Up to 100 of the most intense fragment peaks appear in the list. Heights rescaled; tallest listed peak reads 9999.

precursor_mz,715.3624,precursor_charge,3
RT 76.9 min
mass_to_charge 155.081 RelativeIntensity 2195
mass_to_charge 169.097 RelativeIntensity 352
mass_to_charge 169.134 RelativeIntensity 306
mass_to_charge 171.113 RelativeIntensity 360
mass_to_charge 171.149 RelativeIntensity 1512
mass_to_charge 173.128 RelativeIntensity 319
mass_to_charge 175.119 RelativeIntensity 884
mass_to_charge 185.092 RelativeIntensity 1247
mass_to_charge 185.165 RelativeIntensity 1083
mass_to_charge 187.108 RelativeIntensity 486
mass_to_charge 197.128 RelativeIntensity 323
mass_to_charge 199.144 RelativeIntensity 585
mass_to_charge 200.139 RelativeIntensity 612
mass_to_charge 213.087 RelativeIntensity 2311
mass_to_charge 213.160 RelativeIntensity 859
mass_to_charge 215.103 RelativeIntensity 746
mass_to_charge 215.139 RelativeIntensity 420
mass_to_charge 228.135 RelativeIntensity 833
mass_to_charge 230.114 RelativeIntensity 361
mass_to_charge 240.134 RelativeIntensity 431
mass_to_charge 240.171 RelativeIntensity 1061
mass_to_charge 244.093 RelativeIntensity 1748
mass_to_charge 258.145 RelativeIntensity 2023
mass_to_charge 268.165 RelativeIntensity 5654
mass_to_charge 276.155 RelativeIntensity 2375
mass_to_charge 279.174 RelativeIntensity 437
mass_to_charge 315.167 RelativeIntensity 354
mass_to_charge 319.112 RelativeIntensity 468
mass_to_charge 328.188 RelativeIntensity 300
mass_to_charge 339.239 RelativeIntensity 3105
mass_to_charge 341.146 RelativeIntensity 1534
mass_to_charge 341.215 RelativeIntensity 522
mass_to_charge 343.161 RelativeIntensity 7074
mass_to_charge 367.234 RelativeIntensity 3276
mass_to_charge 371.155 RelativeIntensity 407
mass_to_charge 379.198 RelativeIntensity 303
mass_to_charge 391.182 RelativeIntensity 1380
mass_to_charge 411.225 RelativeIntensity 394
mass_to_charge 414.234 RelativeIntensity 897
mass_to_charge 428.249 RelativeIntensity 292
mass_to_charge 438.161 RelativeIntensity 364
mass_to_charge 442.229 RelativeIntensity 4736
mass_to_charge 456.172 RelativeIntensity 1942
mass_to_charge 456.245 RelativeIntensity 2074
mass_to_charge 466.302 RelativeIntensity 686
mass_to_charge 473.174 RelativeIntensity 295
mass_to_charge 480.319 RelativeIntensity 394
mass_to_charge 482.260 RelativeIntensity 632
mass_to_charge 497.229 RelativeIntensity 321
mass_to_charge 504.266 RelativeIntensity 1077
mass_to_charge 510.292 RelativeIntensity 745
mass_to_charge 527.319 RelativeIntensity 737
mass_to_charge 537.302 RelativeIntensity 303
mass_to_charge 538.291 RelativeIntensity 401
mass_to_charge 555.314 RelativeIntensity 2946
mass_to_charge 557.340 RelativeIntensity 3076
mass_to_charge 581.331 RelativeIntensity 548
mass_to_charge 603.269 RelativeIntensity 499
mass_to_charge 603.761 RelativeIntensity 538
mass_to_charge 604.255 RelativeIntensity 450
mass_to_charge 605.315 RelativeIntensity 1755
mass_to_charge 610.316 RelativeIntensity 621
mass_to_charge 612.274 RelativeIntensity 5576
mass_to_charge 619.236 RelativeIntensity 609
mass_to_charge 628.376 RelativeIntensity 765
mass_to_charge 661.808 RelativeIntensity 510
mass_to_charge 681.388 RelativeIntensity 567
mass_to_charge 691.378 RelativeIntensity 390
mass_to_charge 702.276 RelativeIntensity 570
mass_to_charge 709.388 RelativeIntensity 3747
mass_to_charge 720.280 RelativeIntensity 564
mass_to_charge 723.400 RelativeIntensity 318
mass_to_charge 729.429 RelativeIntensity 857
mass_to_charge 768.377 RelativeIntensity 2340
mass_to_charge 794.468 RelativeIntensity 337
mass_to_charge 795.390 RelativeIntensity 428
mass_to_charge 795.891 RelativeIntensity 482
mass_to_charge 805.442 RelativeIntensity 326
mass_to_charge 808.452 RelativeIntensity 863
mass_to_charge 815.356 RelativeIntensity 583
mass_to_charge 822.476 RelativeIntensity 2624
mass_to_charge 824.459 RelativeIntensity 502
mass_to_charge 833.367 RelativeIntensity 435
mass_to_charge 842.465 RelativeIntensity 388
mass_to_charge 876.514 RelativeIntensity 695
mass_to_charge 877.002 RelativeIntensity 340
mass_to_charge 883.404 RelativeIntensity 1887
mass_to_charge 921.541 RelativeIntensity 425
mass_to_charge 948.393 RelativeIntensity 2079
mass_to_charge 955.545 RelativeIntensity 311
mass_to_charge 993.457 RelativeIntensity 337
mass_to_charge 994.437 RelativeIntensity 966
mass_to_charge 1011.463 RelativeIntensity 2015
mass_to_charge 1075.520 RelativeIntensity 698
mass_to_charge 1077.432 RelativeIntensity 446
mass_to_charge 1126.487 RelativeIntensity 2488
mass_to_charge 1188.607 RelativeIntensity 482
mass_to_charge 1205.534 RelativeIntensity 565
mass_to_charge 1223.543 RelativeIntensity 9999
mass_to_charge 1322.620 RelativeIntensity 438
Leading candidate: VDQVIPGLVPDQDYTLDEK (prob. 99%)
Modified residues: none
Matched intensity: 75%
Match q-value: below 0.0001
Organism: Myxococcus xanthus
Observed mass: 2143.065 Da
Residues the ladder does not order: V1-D2, P6-G7, E18-K19
Peak identities: [(276.155, "y2"), (391.182, "y3"), (504.266, "y4"), (605.315, "y5"), (768.377, "y6"), (883.404, "y7"), (1011.463, "y8"), (1126.487, "y9"), (1223.543, "y10"), (612.274, "y10++"), (1322.620, "y11"), (661.808, "y11++"), (795.390, "y14++"), (215.103, "b2"), (343.161, "b3"), (442.229, "b4"), (555.314, "b5"), (709.388, "b7"), (822.476, "b8"), (921.541, "b9"), (258.145, "y2-H2O"), (993.457, "y8-H2O"), (994.437, "y8-NH3"), (497.229, "y8-H2O++"), (1205.534, "y10-H2O"), (603.269, "y10-H2O++"), (603.761, "y10-NH3++"), (537.302, "b5-H2O"), (538.291, "b5-NH3"), (691.378, "b7-H2O"), (805.442, "b8-NH3"), (187.108, "a2"), (315.167, "a3"), (414.234, "a4"), (527.319, "a5"), (155.081, "internal-PG"), (169.134, "internal-VP-CO"), (171.113, "internal-GL"), (185.092, "internal-PD-CO"), (185.165, "internal-VI-CO"), (197.128, "internal-VP"), (200.139, "internal-QV-CO"), (213.087, "internal-PD"), (213.160, "internal-VI"), (215.139, "internal-TL"), (228.135, "internal-QV"), (244.093, "internal-DQ"), (268.165, "internal-IPG"), (341.146, "internal-PDQ"), (367.234, "internal-VIPG"), (456.172, "internal-PDQD"), (456.245, "internal-DQVI"), (619.236, "internal-PDQDY"), (720.280, "internal-PDQDYT"), (795.891, "y14++ 13C")]

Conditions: Organism(s): Myxococcus xanthus DK 1622. The sample: strain: DK1622 derivative. The proteins were cleaved with trypsin. MS/MS acquired on Q Exactive.